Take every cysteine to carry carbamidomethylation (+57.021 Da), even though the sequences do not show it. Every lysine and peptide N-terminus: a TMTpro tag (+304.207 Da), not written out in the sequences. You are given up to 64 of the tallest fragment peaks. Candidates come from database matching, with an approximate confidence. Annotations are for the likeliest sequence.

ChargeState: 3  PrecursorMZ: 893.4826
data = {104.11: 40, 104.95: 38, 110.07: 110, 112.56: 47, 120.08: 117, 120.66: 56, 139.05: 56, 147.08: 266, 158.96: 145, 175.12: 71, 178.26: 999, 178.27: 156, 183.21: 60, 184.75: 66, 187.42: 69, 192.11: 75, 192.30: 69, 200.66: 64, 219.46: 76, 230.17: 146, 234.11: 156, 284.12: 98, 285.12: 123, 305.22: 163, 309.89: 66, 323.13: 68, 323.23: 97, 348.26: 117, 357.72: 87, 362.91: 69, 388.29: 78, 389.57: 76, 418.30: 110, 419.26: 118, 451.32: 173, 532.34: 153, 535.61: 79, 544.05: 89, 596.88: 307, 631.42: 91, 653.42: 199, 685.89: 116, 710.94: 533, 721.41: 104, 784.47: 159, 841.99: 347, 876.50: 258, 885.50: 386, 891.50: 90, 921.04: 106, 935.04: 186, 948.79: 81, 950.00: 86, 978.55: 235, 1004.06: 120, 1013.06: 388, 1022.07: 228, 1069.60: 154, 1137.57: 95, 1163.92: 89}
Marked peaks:
mz,ion
147.08,y1
234.11,y2
419.26,b1
532.34,b2
596.88,b5++
653.42,b6++
710.94,b7++
784.47,b8++
841.99,b9++
885.50,b10++
935.04,b11++
978.55,b12++
1022.07,b13++
876.50,b10-H2O++
1013.06,b13-H2O++
1069.60,b14-H2O++
120.08,immonium F
305.22,cleaved tag
Peptide: NIVEKIDFDSVSSIMASSQ
Match confidence: near certain
Other contenders: none found
PTMs: only the fixed ones; Mass error: +4.8 ppm; Share of listed intensity explained: 48%; Bond coverage: 13 of 18; From protein: Eukaryotic translation initiation factor 3 subunit K (Eif3k, Q9DBZ5); Position in protein: 200-218; Taxon: Mus musculus; Neutral mass: 2677.426 Da; Residues whose order the peaks leave open: V3-K5, I14-S17

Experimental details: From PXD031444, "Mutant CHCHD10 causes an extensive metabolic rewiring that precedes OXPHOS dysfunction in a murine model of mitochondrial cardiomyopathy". The sample comes from Mus musculus. The sample: material: heart. Protease used: trypsin. Tandem mass spectra were obtained on Orbitrap Fusion Lumos by means of HCD fragmentation.